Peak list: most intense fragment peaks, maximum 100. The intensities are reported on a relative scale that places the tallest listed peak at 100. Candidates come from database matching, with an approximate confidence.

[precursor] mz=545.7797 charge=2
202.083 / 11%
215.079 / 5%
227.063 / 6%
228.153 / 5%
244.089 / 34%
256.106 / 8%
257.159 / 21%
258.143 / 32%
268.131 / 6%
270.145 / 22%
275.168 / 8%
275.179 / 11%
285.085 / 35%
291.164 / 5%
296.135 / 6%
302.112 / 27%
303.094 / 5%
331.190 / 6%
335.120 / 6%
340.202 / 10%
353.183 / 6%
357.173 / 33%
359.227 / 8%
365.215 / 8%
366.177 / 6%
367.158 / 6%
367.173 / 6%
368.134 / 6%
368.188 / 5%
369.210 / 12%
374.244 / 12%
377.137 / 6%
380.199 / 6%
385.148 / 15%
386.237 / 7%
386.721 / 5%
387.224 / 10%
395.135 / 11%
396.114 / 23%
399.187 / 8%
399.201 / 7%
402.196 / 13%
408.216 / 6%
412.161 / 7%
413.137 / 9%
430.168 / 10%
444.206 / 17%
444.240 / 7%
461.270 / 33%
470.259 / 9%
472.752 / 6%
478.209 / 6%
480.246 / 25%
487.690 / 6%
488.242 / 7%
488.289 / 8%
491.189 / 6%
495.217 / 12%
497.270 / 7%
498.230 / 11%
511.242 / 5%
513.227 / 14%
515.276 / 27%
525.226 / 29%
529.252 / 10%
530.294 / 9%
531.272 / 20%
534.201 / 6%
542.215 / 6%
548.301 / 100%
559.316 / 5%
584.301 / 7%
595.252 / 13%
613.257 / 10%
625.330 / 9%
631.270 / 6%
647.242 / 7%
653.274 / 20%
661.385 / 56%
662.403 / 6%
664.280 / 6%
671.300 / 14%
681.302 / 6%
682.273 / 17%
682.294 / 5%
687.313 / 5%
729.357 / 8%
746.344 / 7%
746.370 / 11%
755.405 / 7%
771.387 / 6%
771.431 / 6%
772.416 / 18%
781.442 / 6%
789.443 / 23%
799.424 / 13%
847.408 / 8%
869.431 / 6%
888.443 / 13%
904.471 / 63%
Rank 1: WDQLSSVQK
How sure: 0.99
Precursor error: -0.6 ppm | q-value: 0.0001
Peak identities: [(257.159, "y2-H2O"), (258.143, "y2-NH3"), (275.168, "y2"), (302.112, "b2"), (357.173, "internal DQL"), (387.224, "internal LSSV"), (402.196, "internal SSVQ"), (412.161, "b3-H2O"), (430.168, "b3"), (444.206, "internal DQLS"), (444.240, "y4-NH3"), (461.270, "y4"), (530.294, "y5-H2O"), (531.272, "y5-NH3"), (548.301, "y5"), (613.257, "b5-NH3"), (661.385, "y6"), (771.431, "y7-H2O"), (772.416, "y7-NH3"), (789.443, "y7"), (904.471, "y8")]

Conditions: The proteins had been digested by trypsin. Mass spectrometer: timsTOF Pro.